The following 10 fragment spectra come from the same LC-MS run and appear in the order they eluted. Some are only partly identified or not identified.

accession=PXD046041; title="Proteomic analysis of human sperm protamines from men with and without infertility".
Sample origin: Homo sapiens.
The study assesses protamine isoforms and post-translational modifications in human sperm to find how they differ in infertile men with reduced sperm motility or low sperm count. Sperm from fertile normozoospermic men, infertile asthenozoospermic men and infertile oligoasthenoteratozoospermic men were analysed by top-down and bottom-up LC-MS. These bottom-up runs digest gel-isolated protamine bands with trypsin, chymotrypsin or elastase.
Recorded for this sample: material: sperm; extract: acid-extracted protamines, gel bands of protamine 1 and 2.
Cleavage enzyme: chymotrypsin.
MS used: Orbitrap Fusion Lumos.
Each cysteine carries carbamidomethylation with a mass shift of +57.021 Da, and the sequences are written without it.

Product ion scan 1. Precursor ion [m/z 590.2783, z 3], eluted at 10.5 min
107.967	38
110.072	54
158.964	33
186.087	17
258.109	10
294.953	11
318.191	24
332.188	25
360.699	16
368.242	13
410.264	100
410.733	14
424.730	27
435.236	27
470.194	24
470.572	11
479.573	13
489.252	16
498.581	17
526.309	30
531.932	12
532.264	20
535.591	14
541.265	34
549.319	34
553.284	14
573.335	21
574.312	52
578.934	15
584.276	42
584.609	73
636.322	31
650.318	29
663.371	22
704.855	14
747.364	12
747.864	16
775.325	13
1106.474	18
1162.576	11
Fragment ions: y4 470.194, y10 1106.474, b4 526.309, b5 663.371, b5^2 332.188, b6^2 360.699, b7^2 424.730, b8^2 489.252, b9^2 553.284, b10 1162.576, b11^2 650.318, b13^2 747.364, y2-H2O 258.109, y7-NH3 775.325, prec-H2O^3 584.276, prec-NH3^3 584.609, int GQ 186.087, imm. H 110.072, b13^2+i 747.864
Ranked matches:
1. RQQLHGQEQGHHGQE [99%]

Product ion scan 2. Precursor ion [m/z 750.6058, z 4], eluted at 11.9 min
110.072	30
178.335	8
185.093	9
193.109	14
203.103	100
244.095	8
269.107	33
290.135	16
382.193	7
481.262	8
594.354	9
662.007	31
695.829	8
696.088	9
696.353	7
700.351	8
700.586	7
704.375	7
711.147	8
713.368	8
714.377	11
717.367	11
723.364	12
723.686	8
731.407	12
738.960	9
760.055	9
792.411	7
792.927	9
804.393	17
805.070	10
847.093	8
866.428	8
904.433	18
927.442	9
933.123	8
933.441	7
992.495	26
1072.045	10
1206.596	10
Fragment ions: y2 203.103, y3 290.135, b2 269.107, b3 382.193, b4 481.262, b5 594.354, b6 731.407, b14^2 792.411, b18^2 992.495, b18^3 662.007, b20^3 723.364, b22^3 804.393, b26^3 933.123, y2-H2O 185.093, int QD 244.095, imm. H 110.072
Ranked matches:
1. HMIVIHHKGGQAHHGTQNPSQDQGNSPS [90%]

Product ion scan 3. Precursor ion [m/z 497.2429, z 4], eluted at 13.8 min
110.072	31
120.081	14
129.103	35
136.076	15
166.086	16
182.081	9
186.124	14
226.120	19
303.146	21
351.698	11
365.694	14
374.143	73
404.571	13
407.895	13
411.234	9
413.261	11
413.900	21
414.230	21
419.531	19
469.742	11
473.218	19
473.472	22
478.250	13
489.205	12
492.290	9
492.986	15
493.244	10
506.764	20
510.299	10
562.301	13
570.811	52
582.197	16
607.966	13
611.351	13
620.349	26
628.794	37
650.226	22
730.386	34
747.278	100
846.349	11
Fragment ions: no ion series assigned
Ranked matches: no reliable match

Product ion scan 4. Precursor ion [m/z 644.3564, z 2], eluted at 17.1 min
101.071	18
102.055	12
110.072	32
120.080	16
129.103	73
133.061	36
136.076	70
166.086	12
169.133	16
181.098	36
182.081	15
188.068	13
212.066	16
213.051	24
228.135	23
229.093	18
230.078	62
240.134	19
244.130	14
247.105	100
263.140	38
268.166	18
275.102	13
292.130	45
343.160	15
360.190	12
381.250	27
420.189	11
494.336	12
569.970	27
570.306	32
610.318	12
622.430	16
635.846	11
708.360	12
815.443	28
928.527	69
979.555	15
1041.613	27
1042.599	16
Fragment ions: y1 133.061, y2 247.105, y3 360.190, b2 292.130, b3 420.189, b7 815.443, b8 928.527, b9 1041.613, y2-H2O 229.093, y2-NH3 230.078, y3-NH3 343.160, y9-NH3 979.555, b2-NH3 275.102, prec-NH3^2 635.846, int IN 228.135, int PVA 268.166, int PVAL 381.250, int PVALI 494.336, imm. Q 101.071, imm. Y 136.076
Ranked matches:
1. YQQKPVALINN [99%]

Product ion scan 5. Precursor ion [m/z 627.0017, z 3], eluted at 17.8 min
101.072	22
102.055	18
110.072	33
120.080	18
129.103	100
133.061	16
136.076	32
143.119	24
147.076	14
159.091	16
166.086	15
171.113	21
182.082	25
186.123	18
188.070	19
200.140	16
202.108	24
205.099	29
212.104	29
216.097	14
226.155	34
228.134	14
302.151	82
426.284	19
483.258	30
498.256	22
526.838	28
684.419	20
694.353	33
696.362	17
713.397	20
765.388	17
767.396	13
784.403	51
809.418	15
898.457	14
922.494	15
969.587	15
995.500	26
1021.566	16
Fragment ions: y1 205.099, y2 302.151, y6 784.403, y7 898.457, y8 995.500, y8^2 498.256, b2 171.113, b3 228.134, a2 143.119, a3 200.140, int PKQE 483.258, int PNPKQE 694.353, imm. Q 101.072, imm. E 102.055, imm. W 159.091
Ranked matches:
1. VAGKSQIQAPNPKQEPW at M+1 [90%]

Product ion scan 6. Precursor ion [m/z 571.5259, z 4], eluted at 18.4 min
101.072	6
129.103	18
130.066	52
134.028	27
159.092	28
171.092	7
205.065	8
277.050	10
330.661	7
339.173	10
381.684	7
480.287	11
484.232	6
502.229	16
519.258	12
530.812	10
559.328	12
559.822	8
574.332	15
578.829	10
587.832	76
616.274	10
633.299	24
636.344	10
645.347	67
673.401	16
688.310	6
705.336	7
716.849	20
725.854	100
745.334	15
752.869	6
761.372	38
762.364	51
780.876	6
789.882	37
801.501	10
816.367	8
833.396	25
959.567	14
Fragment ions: y5 574.332, y6 673.401, y7 801.501, y9 959.567, y9^2 480.287, y10^2 530.812, y11^2 559.328, y12^2 587.832, y13^2 645.347, b4 519.258, b5 705.336, b6 762.364, b6^2 381.684, b7 833.396, y12-H2O^2 578.829, y13-H2O^2 636.344, y14-NH3^2 716.849, y16-NH3^2 780.876, b4-NH3 502.229, b5-NH3 688.310, b6-NH3 745.334, b7-NH3 816.367, prec^3 761.372, imm. Q 101.072, imm. W 159.092
Ranked matches:
1. KFENWGACDGGTGTKVRQGTL at M+1 [90%]

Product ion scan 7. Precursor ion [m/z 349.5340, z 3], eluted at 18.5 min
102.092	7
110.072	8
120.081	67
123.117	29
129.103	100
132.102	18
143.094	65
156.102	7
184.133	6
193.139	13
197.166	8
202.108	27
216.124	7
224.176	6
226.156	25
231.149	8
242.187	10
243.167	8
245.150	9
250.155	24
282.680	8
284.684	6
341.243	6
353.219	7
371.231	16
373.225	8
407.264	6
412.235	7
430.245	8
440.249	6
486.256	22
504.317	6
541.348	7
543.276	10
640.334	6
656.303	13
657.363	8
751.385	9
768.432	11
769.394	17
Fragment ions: y1 132.102, y3 407.264, y4 504.317, b2 242.187, b3 371.231, b4 486.256, b5 543.276, b6 640.334, b7 768.432, b2-H2O 224.176, b3-H2O 353.219, b7-NH3 751.385, int PKF 373.225, int GPKF 430.245, imm. F 120.081
Ranked matches:
1. KLEDGPKFL [99%]

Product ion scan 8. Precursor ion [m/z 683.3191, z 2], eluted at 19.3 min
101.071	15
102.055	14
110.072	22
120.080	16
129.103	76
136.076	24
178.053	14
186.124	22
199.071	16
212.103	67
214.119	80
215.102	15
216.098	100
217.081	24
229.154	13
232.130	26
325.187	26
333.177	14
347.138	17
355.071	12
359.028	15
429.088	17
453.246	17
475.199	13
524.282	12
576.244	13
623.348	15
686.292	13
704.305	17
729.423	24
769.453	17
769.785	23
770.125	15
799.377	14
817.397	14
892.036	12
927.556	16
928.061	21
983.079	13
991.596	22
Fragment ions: y2 232.130, y3 333.177, b2 216.098, b3 347.138, b4 475.199, b5 576.244, b6 704.305, b7 817.397, y2-H2O 214.119, y2-NH3 215.102, b2-NH3 199.071, b6-H2O 686.292, b7-H2O 799.377, imm. Q 101.071, imm. E 102.055
Ranked matches:
1. SQMQTQISETNV [99%]

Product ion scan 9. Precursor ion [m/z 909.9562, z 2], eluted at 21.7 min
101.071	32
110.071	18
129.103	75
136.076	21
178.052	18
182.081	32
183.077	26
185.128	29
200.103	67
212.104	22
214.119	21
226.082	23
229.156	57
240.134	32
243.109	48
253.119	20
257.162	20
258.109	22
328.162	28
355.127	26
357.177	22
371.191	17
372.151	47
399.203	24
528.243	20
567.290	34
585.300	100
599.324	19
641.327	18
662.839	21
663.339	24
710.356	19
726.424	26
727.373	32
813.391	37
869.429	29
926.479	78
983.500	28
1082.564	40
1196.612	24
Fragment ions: y1 182.081, y2 253.119, b2 200.103, b3 328.162, b5 585.300, b7 813.391, b8 926.479, b9 983.500, b10 1082.564, b11 1196.612, b12^2 662.839, b2-NH3 183.077, b5-H2O 567.290, int LA 185.128, int VN 214.119, int NQ 243.109, int QK 257.162, int QE 258.109, int QEL 371.191, int NQE 372.151, imm. Q 101.071, imm. Y 136.076, b12^2+i 663.339
Ranked matches:
1. AQQKEPMIGVNQELAY [99%]

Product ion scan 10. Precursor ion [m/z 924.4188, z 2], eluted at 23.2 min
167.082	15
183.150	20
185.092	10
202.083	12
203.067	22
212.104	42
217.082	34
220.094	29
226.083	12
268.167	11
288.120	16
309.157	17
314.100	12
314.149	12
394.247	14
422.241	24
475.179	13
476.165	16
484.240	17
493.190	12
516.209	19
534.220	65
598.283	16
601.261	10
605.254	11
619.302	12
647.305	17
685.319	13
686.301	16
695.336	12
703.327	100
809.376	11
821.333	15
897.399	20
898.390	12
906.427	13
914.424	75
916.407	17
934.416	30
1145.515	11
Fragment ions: y2 220.094, y5 493.190, y7 703.327, y9 914.424, b2 217.082, b3 288.120, b8 821.333, b9 934.416, b11 1145.515, y2-H2O 202.083, y2-NH3 203.067, y5-H2O 475.179, y5-NH3 476.165, y7-H2O 685.319, y7-NH3 686.301, y9-NH3 897.399, b6-H2O 601.261, b9-H2O 916.407, a9 906.427, int PS-H2O 167.082, int PS 185.092, int PN 212.104, int PIG 268.167, int PNP 309.157, int IPNP 422.241, int PIGSE 484.240, int PSFSD 534.220, int PIGSEN 598.283, int PSFSDI 647.305
Ranked matches:
1. TDAPSFSDIPNPIGSENS [90%]